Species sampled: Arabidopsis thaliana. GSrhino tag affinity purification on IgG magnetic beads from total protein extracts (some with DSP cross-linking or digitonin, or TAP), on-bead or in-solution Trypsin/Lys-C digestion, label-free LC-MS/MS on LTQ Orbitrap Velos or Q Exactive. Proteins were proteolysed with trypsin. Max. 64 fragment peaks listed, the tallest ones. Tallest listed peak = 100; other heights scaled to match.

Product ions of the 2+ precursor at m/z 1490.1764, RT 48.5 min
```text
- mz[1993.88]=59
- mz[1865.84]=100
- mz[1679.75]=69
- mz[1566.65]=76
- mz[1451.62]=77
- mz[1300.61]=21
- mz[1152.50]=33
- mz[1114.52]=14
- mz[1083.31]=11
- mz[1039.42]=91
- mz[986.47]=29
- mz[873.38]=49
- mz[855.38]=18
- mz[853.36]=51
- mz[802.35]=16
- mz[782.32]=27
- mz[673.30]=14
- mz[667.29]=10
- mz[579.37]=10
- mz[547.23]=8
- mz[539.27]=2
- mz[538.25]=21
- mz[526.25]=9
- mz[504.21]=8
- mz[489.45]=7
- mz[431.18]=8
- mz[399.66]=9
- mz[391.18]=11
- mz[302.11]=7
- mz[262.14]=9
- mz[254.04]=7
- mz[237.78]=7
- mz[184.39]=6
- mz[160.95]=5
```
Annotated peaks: y2+ +DK at 262.14, y3+ +E at 391.18, y4+ +F at 538.25, y5+ +E at 667.29, y6+ +D at 782.32, y7+ +A at 853.36, y9+ +GE at 1039.42, y10+ +L at 1152.50, y13+ +GNQ at 1451.62, y14+ +D at 1566.65, y15+ +L at 1679.75, y16+ +W at 1865.84, y17+ +Q at 1993.88, b4+ at 431.18, b6+ +IE at 673.30, b7+ +E at 802.35, b8+ +A at 873.38, b9+ +I at 986.47, b10+ +Q at 1114.52, b11+ +W at 1300.61, b5-H2O+ at 526.25, b8-H2O+ at 855.38
Plausible peptides:
* VEDSIEEAIQWLDGNQLGEADEFEDK (prob. 99%)
Molecular formula: C128H191N31O51; Monoisotopic mass: 2978.3305 Da; Precursor error: +2.6 ppm; Intensity explained: 90%; From protein: Heat shock 70 kDa protein 2 (HSP70-2, P22954); Organism: Arabidopsis thaliana; Observed mass: 2978.338 Da